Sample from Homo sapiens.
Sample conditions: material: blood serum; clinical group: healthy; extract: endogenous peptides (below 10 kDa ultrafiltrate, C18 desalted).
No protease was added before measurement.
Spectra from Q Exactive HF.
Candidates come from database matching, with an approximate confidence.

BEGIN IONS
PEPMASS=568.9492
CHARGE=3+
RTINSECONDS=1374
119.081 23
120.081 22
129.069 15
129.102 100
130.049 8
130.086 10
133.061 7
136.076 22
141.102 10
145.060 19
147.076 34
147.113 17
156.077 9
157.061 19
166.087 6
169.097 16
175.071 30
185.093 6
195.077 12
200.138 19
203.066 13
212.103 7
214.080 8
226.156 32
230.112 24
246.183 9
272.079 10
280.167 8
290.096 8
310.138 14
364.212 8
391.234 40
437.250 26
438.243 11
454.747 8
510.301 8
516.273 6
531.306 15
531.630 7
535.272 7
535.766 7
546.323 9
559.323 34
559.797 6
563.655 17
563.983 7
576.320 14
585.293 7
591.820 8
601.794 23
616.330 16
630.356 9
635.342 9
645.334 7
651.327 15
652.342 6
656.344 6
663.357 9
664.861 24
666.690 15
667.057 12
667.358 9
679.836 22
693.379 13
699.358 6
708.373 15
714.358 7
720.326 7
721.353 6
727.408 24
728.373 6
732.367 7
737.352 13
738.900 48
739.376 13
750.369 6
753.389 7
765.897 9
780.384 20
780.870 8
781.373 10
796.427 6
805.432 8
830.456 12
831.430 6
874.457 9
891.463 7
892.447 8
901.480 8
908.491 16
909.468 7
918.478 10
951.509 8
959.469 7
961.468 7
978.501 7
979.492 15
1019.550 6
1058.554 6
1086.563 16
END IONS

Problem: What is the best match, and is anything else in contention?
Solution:
1. SSDSPPRPQPAFKYQ - 0.99

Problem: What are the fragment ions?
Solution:
- 120.081: Imm-F
- 130.049: y1-NH3
- 136.076: Imm-Y
- 147.076: y1
- 157.061: b2-H2O
- 175.071: b2
- 290.096: b3
- 310.138: y2
- 438.243: int(SPPR)
- 576.320: int(PPRPQ)
- 585.293: y4
- 616.330: y10++
- 656.344: y5
- 664.861: y11++
- 699.358: y12-H2O++
- 708.373: y12++
- 753.389: y6
- 765.897: y13++
- 961.468: y8-NH3
- 978.501: y8
Probable co-eluting peptide: TQPRGPPASSPAPAPKF, 3+, precursor 569.31. Ions: y1 166.087, b2 230.112, y3 391.234, y5 559.323, y6 630.356, y7 727.408, b8 805.432, y9 901.480, b10 979.492